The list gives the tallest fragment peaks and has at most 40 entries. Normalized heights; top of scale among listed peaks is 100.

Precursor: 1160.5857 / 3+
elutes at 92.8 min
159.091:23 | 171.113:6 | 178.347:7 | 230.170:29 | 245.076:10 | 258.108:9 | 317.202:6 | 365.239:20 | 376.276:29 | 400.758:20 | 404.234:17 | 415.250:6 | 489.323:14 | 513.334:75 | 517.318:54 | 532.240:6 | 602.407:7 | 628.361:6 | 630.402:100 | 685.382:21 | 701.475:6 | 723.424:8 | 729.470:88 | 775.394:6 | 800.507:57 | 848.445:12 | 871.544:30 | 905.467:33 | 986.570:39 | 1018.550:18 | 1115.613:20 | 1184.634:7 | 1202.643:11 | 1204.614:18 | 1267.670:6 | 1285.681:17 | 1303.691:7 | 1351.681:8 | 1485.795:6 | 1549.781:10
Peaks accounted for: y1 +K[+229.1629] = 376.276, y2 +H = 513.334, y3 +D = 628.361, y4 +G = 685.382, y5 +Y = 848.445, y6 +G = 905.467, y7 +L = 1018.550, y9 +GE = 1204.614, y10 +F = 1351.681, y12 +PT = 1549.781, y12++ = 775.394, b1 +[+229.1629]-S = 317.202, b2 +S = 404.234, b3 +I = 517.318, b4 +I = 630.402, b5 +V = 729.470, b6 +A = 800.507, b7 +A = 871.544, b8 +D = 986.570, b9 +E = 1115.613, b10 +S = 1202.643, b11 +T = 1303.691, b10-H2O = 1184.634, b11-H2O = 1285.681, b13-H2O = 1485.795, a3 = 489.323, a4 = 602.407, a5 = 701.475, internal-VA = 171.113, internal-DE = 245.076, internal-AAD = 258.108, internal-PTFGE = 532.240, immonium W = 159.091, cleaved tag = 230.170
Proposed peptide: [+229.1629]-SSIIVAADESTISWGPSPTFGELGYGDHK[+229.1629]
Confidence: fairly confident
Modified residues: a TMT 6/10/11-plex tag on the N-terminus and a TMT 6/10/11-plex tag on K29
Elemental formula: C151[13C]8H241N35[15N]2O50
Monoisotopic mass: 3478.7662 Da
Intensity explained: 92%
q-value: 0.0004
Order taken from the database: I12-S17, P18-T19, G21-E22

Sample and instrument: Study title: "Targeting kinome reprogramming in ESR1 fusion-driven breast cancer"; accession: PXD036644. The study covers Homo sapiens and Mus musculus. Sample details: material: patient-derived xenograft tumor; clinical group: ER-positive breast cancer; fraction: 04. Proteins were digested with trypsin. Recorded with HCD fragmentation (instrument: LTQ Orbitrap).